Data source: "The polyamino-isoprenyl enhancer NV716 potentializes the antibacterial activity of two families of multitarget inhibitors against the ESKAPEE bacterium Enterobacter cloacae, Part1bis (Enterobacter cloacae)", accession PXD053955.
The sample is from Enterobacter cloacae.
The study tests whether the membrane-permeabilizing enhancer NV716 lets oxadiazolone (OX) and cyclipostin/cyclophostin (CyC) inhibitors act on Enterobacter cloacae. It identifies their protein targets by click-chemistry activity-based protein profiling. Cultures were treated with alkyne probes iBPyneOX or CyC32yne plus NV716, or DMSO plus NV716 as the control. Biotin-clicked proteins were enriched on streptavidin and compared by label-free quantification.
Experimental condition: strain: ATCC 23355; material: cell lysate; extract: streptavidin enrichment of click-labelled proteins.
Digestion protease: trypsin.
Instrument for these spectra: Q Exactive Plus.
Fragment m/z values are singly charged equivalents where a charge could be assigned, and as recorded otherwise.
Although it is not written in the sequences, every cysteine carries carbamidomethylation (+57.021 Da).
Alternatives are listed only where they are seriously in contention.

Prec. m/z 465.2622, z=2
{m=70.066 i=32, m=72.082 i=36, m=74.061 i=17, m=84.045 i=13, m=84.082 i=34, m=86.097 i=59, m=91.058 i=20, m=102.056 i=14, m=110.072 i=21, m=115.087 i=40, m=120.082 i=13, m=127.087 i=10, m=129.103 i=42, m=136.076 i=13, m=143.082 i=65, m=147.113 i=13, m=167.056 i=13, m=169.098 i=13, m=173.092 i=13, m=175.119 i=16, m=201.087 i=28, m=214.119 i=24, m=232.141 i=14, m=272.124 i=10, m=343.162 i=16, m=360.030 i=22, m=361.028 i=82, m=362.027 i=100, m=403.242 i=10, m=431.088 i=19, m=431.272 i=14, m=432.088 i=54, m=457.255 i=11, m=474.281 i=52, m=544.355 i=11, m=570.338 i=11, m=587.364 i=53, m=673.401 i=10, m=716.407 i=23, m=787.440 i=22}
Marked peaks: [(84.045, "immonium E-H2O"), (86.097, "immonium L/I"), (102.056, "immonium E"), (115.087, "a2"), (143.082, "b2"), (175.119, "y1"), (214.119, "b3"), (232.141, "y2"), (272.124, "int(AAE)"), (343.162, "b4"), (403.242, "y3"), (457.255, "y4-NH3"), (474.281, "y4"), (570.338, "y5-NH3"), (587.364, "y5"), (716.407, "y6"), (787.440, "y7")]
Candidates: {"AAAEIAK[Carbamyl]GR": "fairly confident, 90%"}
Modifications: carbamylation on K7 | Molecular formula: C38H68N14O13 | Monoisotopic mass: 928.5090 Da | Precursor mass error: +0.9 ppm | Explained intensity: 42% | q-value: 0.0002 | Precursor neutral mass: 928.510 Da